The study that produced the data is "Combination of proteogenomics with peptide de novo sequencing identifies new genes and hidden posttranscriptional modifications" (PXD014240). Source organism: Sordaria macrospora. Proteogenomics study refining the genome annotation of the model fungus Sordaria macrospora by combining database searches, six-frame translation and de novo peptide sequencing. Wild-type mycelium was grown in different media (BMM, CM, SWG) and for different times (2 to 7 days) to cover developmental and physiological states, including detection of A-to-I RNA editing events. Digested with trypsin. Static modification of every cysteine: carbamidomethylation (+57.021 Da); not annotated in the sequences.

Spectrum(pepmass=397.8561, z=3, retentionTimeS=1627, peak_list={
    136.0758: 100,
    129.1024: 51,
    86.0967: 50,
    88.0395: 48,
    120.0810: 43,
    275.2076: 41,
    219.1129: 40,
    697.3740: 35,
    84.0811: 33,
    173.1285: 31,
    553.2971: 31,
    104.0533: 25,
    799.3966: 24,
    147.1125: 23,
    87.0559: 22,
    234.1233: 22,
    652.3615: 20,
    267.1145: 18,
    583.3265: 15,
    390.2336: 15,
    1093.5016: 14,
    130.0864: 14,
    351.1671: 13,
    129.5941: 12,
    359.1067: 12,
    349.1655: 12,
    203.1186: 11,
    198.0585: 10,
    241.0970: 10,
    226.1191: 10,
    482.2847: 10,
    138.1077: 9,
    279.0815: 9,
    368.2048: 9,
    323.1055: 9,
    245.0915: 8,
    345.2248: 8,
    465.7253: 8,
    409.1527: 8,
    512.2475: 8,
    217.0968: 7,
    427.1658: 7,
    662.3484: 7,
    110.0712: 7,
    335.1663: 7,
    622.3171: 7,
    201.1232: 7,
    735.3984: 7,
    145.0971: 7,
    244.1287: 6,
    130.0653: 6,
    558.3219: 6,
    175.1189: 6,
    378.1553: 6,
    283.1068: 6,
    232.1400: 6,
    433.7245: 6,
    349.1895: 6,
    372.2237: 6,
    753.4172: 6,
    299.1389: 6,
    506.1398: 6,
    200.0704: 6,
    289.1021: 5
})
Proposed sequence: NFMM[Oxidation]VYDKK 65%; else NFM[Oxidation]MVYDKK 30%
The doubt is over which residue is modified.
Protein: Protein PBDC1 homolog (SMACR_08614, A0A8S8ZHK7) | Residues: 91-99
Matched peaks (first sequence):
- imm. Y, 136.0758
- y1-H2O, 129.1024
- imm. D, 88.0395
- imm. F, 120.0810
- y2, 275.2076
- imm. K-NH3, 84.0811
- y4, 553.2971
- imm. M, 104.0533
- y6, 799.3966
- y1, 147.1125
- a1, 87.0559
- a2, 234.1233
- y5, 652.3615
- y3, 390.2336
- y1-NH3, 130.0864
- y2-NH3^2, 129.5941
- y2^2, 138.1077
- int MM[Oxidation], 279.0815
- b2-NH3, 245.0915
- y7^2, 465.7253
- y6-CH4SO, 735.3984
- int DK, 244.1287
- y7-CH4SO^2, 433.7245
- y3-H2O, 372.2237